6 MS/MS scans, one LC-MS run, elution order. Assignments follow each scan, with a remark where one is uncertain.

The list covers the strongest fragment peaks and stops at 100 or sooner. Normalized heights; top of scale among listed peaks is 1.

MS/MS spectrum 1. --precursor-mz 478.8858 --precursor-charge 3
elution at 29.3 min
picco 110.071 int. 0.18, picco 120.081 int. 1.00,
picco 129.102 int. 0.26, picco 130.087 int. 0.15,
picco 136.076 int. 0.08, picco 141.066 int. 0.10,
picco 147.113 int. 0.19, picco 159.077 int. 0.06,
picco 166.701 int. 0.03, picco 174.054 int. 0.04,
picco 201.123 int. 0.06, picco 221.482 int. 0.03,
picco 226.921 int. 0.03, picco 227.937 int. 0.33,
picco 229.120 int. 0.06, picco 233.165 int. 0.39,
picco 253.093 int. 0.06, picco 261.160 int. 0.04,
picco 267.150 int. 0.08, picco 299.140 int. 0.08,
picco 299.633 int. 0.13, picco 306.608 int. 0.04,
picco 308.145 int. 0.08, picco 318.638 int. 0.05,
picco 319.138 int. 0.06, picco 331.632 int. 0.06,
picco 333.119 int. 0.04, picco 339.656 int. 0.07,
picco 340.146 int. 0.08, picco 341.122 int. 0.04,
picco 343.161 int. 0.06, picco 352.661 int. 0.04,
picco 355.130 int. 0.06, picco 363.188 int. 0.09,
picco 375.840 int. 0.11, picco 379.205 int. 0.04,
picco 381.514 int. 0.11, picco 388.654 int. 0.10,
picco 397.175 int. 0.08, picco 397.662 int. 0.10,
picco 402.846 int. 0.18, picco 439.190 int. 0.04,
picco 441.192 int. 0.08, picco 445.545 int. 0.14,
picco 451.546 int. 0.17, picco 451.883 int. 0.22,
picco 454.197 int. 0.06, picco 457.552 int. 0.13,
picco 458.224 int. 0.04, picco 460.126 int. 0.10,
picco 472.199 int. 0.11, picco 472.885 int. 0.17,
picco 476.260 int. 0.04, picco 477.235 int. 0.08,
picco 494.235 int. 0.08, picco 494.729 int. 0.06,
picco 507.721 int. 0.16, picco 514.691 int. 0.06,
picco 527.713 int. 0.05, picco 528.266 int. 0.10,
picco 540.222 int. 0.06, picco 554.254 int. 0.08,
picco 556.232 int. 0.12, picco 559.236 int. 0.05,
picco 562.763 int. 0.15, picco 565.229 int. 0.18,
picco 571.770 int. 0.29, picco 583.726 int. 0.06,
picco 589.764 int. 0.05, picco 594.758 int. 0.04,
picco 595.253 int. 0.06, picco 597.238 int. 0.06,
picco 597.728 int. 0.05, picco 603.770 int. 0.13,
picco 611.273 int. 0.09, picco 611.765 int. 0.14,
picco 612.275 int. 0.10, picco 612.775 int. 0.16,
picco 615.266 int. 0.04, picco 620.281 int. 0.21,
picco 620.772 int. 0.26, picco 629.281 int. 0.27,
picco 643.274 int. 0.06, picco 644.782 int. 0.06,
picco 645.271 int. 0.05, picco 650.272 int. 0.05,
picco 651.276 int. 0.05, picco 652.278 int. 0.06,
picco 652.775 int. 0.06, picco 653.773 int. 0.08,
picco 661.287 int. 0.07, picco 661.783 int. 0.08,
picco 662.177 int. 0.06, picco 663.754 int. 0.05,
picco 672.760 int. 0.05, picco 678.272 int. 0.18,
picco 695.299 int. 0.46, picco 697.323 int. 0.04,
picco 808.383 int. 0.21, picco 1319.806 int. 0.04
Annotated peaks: {"H immonium": 110.071, "F immonium": 120.081, "y1-H2O": 129.102, "y1-NH3": 130.087, "Y immonium": 136.076, "y1": 147.113, "a2": 201.123, "b2": 229.120, "b6-H2O^2": 388.654, "b6^2": 397.662, "y9^3": 402.846, "y10^3": 441.192, "b7^2": 454.197, "p-CH4SO^3": 457.552, "p-H2O^3": 472.885, "b4-H2O": 476.260, "b8^2": 527.713, "y9-CH4SO^2": 571.770, "y9-H2O^2": 594.758, "y9-NH3^2": 595.253, "y9^2": 603.770, "y10-CH4SO^2": 629.281, "b10^2": 644.782, "y10-H2O^2": 652.278, "y10-NH3^2": 652.775, "y10^2": 661.287, "y10^2 isotope": 661.783}
Top candidate: LDHKFDLM(ox)YAK + a calcium ion in place of two protons (+37.947 Da) (site open)
Chance of being right: 40%
Other possibilities: other (prob. 60%)

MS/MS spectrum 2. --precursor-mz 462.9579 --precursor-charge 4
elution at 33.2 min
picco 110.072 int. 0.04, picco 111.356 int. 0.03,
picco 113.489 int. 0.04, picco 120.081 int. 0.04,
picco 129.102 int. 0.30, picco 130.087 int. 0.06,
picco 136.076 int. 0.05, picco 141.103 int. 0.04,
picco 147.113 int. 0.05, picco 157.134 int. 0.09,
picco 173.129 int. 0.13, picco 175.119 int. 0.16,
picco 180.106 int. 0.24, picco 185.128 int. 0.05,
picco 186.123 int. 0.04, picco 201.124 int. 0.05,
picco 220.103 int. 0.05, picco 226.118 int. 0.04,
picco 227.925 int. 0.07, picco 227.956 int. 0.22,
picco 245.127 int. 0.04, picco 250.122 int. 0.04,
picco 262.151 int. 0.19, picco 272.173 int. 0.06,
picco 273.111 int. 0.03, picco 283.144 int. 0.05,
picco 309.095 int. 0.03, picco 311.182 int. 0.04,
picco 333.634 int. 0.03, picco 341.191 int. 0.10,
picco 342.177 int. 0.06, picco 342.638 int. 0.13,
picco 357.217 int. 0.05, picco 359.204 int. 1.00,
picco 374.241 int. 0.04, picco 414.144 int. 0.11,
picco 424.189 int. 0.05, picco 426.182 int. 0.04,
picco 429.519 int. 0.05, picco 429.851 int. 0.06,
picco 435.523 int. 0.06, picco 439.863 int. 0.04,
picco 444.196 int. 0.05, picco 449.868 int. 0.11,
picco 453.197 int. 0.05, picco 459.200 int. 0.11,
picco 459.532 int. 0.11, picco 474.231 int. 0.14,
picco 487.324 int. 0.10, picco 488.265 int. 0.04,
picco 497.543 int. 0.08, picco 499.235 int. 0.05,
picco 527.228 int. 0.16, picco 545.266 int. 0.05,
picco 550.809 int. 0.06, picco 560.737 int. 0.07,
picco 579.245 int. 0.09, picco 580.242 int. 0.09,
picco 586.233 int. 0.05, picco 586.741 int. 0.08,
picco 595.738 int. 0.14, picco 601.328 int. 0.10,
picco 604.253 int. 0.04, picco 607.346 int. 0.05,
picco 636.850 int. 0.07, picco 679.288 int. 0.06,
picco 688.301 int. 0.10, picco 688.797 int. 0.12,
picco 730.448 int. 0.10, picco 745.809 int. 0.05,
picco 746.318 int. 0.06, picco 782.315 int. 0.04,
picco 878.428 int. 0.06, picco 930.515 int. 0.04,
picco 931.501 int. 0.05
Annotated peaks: {"F immonium": 120.081, "Y immonium": 136.076, "y1": 175.119, "y3^2": 180.106, "internal-GK": 186.123, "y2-NH3": 245.127, "y2": 262.151, "b3-H2O": 283.144, "y3-H2O": 341.191, "y3-NH3": 342.177, "y3": 359.204, "b7-H2O^2": 414.144, "y11^3": 424.189, "b11^3": 435.523, "b12^3": 459.200, "b12^3 isotope": 459.532, "y4": 474.231, "b13^3": 497.543, "y5": 545.266, "b9^2": 560.737, "b5": 579.245, "b10-NH3^2": 595.738, "b10^2": 604.253, "b12-H2O^2": 679.288, "b12^2": 688.301, "b12^2 isotope": 688.797, "b13^2": 745.809}
Top candidate: DGKYDLDFKSPADPSR with a calcium ion in place of two protons (+37.947 Da); the site is not settled
Chance of being right: 90%

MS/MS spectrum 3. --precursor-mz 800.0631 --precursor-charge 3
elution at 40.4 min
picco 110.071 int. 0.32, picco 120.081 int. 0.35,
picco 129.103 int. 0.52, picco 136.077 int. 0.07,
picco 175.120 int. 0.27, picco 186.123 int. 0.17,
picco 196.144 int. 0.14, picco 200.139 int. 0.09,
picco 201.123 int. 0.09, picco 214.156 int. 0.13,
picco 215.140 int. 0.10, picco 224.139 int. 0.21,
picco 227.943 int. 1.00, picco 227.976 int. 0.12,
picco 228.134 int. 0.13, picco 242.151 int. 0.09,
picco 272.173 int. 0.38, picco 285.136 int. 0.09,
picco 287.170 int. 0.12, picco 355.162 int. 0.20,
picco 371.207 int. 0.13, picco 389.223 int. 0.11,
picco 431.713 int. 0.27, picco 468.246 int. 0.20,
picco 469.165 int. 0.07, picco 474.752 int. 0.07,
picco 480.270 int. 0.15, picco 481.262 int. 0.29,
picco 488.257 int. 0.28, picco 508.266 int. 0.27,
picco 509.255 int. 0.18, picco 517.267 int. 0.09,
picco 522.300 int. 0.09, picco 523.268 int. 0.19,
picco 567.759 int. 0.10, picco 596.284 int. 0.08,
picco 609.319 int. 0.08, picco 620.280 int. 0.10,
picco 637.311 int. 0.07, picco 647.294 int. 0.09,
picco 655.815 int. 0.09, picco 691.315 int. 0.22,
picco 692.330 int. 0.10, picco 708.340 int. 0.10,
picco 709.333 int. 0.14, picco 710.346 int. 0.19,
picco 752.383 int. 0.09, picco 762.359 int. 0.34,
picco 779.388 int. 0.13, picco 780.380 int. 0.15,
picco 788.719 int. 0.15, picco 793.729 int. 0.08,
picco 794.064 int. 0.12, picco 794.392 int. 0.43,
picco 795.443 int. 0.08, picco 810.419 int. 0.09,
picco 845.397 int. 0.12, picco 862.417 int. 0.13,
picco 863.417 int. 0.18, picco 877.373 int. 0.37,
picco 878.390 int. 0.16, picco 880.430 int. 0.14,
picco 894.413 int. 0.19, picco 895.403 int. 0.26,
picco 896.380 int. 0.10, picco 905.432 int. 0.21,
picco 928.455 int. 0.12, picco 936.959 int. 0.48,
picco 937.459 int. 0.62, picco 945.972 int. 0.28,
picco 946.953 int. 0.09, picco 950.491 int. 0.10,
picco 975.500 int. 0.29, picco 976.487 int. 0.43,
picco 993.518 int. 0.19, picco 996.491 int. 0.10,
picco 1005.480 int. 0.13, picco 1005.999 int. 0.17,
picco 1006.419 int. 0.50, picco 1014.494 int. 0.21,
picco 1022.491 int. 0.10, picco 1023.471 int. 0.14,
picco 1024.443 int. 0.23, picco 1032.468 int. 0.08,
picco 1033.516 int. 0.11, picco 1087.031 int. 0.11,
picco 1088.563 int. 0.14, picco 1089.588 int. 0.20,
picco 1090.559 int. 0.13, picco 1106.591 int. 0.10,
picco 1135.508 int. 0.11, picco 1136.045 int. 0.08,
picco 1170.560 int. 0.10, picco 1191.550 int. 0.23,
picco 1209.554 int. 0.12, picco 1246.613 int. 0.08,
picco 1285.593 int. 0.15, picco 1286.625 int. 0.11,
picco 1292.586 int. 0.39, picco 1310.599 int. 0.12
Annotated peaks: no ion series assigned
Top candidate: unassigned

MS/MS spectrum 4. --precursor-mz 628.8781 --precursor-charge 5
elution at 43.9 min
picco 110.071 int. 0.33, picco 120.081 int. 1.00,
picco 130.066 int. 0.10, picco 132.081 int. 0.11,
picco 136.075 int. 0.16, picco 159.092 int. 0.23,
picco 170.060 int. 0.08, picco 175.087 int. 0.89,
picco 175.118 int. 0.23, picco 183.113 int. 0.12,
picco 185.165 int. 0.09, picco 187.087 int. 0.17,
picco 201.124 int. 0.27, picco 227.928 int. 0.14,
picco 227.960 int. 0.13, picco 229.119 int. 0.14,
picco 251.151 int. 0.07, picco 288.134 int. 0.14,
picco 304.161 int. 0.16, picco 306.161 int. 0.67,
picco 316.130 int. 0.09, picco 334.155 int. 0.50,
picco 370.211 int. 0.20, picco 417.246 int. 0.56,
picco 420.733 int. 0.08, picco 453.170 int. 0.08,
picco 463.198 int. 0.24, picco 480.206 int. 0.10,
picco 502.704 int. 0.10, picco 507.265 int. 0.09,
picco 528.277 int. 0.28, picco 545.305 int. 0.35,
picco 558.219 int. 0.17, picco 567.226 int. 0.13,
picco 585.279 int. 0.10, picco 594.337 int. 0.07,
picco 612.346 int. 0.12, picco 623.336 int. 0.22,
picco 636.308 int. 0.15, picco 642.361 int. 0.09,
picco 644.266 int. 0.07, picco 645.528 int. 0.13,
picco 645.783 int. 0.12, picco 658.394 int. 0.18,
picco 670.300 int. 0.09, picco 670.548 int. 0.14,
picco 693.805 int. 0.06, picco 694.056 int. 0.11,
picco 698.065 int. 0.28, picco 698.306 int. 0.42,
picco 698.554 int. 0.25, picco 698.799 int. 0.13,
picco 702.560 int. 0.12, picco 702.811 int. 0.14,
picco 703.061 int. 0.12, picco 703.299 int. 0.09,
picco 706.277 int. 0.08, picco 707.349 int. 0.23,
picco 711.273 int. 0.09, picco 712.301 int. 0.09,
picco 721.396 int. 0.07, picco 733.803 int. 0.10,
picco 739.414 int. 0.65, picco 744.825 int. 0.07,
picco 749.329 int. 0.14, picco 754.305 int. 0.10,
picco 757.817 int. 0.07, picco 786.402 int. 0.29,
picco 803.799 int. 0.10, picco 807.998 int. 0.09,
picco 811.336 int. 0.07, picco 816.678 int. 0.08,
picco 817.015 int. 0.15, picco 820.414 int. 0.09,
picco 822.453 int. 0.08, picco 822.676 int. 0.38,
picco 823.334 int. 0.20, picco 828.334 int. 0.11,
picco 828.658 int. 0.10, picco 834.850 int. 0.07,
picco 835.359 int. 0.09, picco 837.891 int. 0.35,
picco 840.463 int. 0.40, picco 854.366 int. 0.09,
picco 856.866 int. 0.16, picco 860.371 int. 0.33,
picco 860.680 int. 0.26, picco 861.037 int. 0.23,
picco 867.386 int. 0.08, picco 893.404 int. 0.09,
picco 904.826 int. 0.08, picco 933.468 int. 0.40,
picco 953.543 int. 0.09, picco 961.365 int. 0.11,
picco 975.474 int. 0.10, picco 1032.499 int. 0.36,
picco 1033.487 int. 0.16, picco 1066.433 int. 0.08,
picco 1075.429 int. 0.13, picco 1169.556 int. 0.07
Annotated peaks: {"H immonium": 110.071, "F immonium": 120.081, "Y immonium": 136.075, "W immonium": 159.092, "y1": 175.118, "y2": 304.161, "a2": 306.161, "b2": 334.155, "y3": 417.246, "b3": 463.198, "y4-NH3": 528.277, "y4": 545.305, "y10^2": 585.279, "y5": 658.394, "y19^3": 712.301, "b12^2": 733.803, "y22^3": 822.676, "b22^3": 828.334, "y15^2": 837.891, "y23^3": 860.371, "y24^3": 893.404, "y8": 975.474, "y9": 1032.499, "y10": 1169.556}
Top candidate: FWEVISDEHGIDPTGSYHGDSDLQLER + a calcium ion in place of two protons (+37.947 Da) (site open)
Chance of being right: 90%

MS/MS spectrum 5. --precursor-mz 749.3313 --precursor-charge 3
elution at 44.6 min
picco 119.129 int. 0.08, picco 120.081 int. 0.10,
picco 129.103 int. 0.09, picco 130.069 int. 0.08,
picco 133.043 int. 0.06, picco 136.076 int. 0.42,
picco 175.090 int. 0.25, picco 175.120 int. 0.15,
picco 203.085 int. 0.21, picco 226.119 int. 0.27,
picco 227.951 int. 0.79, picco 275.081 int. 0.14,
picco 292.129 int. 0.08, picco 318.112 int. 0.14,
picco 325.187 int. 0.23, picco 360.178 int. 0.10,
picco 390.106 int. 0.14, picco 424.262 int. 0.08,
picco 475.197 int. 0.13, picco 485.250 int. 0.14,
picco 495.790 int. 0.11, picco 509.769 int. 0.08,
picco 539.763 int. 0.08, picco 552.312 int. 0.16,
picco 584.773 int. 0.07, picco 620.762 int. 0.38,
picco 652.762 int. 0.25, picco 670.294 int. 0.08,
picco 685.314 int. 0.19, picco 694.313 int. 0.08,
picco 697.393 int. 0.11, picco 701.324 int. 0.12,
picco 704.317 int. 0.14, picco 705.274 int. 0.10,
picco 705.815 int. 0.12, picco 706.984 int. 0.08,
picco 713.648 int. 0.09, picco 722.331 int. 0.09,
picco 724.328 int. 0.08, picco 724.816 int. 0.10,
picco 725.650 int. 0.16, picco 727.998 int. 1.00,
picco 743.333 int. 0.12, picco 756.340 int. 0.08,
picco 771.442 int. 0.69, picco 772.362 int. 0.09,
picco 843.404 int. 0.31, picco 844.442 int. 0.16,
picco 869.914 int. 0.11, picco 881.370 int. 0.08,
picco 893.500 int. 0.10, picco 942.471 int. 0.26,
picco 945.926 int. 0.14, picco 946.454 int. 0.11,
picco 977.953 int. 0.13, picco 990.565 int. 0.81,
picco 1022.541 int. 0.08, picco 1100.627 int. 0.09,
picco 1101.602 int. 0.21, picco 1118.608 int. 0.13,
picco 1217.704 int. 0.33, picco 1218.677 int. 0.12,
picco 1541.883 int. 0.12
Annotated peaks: {"F immonium": 120.081, "Y immonium": 136.076, "y1": 175.120, "b3": 292.129, "y3": 485.250, "y5": 701.324, "p-CH4SO^3": 727.998, "p-H2O^3": 743.333, "y13^2": 756.340, "y6": 772.362, "y7": 843.404, "y15^2": 869.914, "y8": 942.471, "y17^2": 977.953}
Top candidate: AGYTDQVVIGM(ox)DVAASEFYR and a potassium ion in place of a proton (+37.956 Da), position not fixed by the fragments
Chance of being right: 40%
Other possibilities: other (prob. 60%)

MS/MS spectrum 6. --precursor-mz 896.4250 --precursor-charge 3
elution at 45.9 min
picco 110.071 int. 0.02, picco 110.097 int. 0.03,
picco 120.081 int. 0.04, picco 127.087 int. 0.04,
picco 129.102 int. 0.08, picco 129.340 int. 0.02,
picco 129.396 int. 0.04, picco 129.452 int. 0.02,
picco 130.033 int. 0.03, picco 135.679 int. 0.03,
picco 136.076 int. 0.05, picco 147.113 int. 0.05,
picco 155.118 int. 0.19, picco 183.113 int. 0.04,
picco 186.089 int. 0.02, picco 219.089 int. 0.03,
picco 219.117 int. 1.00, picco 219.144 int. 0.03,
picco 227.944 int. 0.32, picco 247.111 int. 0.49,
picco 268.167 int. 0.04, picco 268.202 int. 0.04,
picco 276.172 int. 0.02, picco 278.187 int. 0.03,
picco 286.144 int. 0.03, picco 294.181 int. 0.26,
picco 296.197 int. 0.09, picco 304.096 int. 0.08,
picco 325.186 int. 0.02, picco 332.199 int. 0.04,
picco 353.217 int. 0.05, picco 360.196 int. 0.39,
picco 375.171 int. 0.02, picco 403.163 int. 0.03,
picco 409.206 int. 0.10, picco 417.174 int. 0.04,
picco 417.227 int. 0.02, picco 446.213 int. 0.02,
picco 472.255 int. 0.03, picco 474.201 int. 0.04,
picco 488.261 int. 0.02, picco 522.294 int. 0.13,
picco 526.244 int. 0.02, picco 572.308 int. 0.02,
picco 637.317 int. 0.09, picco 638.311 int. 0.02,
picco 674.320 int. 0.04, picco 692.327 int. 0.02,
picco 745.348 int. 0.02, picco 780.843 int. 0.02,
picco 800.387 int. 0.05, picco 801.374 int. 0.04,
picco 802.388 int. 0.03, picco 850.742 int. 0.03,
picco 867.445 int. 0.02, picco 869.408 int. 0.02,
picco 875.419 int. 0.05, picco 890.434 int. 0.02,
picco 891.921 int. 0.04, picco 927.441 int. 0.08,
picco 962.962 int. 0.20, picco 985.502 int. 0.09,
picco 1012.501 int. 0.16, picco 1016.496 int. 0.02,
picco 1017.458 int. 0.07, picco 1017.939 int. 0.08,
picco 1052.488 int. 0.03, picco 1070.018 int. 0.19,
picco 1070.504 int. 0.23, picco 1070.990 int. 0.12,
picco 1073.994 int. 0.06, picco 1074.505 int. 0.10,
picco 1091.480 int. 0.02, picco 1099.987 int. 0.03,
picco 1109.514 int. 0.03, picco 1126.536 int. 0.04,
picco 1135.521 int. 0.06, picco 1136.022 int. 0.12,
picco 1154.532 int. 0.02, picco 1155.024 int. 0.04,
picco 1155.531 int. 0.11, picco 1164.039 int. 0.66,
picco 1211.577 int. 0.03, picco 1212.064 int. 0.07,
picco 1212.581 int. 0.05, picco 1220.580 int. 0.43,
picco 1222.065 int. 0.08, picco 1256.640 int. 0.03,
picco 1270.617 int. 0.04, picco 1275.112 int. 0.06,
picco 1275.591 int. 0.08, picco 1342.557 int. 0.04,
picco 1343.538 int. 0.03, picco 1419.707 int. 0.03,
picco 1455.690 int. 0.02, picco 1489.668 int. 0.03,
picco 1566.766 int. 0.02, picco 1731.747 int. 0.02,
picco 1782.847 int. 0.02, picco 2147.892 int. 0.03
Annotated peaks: {"F immonium": 120.081, "y1-H2O": 129.102, "Y immonium": 136.076, "y1": 147.113, "b2-CH4SO": 183.113, "a2": 219.117, "b2": 247.111, "y2-H2O": 276.172, "y2": 294.181, "b3-CH4SO": 296.197, "internal-GMD": 304.096, "a3": 332.199, "b4-CH4SO": 353.217, "b3": 360.196, "internal-GMDV": 403.163, "y3": 409.206, "y4": 522.294, "y5": 637.317, "y6": 800.387, "y14^2": 891.921, "y15^2": 927.441, "y16^2": 962.962, "y8": 985.502, "y17^2": 1012.501, "y18^2": 1070.018, "b19-H2O^2": 1073.994, "b19-H2O^2 isotope": 1074.505, "y19-H2O^2": 1126.536, "y19^2": 1135.521, "y19^2 isotope": 1136.022, "y20-H2O^2": 1155.024, "y20-NH3^2": 1155.531, "y20^2": 1164.039, "y21-H2O^2": 1211.577, "y21-NH3^2": 1212.064, "y21^2": 1220.580, "y10": 1256.640, "y11": 1419.707, "y12": 1566.766, "y14": 1782.847}
Top candidate: M(ox)VIGMDVAASEFYRDGKYDLDFK with an M+1 precursor
Chance of being right: 99%
Chemical formula: C120H180N28O38S2
Intensity explained: 68%
Species: Mus musculus

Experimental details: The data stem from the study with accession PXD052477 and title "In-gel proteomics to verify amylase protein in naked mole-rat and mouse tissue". Species listed for the study: Mus musculus and Heterocephalus glaber. Sample details: extract: in-gel tryptic digest. Proteins were proteolysed with trypsin. Spectra were acquired by HCD fragmentation; the instrument was Orbitrap Exploris 480.